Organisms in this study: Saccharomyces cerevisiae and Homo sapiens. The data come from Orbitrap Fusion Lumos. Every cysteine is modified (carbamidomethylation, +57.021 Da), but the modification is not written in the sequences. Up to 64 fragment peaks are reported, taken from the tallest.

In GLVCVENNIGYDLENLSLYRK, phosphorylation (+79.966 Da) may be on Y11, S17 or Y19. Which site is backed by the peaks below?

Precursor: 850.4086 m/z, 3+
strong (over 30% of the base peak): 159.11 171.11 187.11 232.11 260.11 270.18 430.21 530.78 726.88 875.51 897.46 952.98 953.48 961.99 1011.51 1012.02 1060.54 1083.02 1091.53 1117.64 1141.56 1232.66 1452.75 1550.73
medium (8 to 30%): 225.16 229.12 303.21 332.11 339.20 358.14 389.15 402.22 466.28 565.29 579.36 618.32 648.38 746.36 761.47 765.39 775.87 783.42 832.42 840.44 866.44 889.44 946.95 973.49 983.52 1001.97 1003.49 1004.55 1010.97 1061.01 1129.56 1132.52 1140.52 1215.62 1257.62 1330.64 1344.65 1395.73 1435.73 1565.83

S17 is the modified position, so the peptide reads GLVCVENNIGYDLENLS[Phospho]LYRK. Placement on S17 fits y3 at 466.28 and y4 at 579.36; placement on Y19 does not. The observation of y5 at 746.36, y7 at 973.49 and y9 at 1215.62 is consistent with S17 and inconsistent with Y11.

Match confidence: 99%
Fragment assignments:
- 303.21: y2
- 466.28: y3
- 579.36: y4
- 746.36: y5
- 973.49: y7
- 1215.62: y9
- 1330.64: y10
- 1550.73: y12
- 775.87: y12++
- 1010.97: y16++
- 1140.52: y18++
- 171.11: b2
- 270.18: b3
- 430.21: b4
- 648.38: y5-H3PO4
- 761.47: y6-H3PO4
- 875.51: y7-H3PO4
- 1004.55: y8-H3PO4
- 1117.64: y9-H3PO4
- 1232.66: y10-H3PO4
- 1395.73: y11-H3PO4
- 1452.75: y12-H3PO4
- 726.88: y12-H3PO4++
- 1565.83: y13-H3PO4
- 783.42: y13-H3PO4++
- 840.44: y14-H3PO4++
- 897.46: y15-H3PO4++
- 961.99: y16-H3PO4++
- 1001.97: y16-H2O++
- 1011.51: y17-H3PO4++
- 1091.53: y18-H3PO4++
- 402.22: a4
- 229.12: VE internal
- 232.11: VC-CO internal
- 260.11: VC internal
- 358.14: ENN internal
- 389.15: CVE internal
- 1012.02: y17-H3PO4++ M+1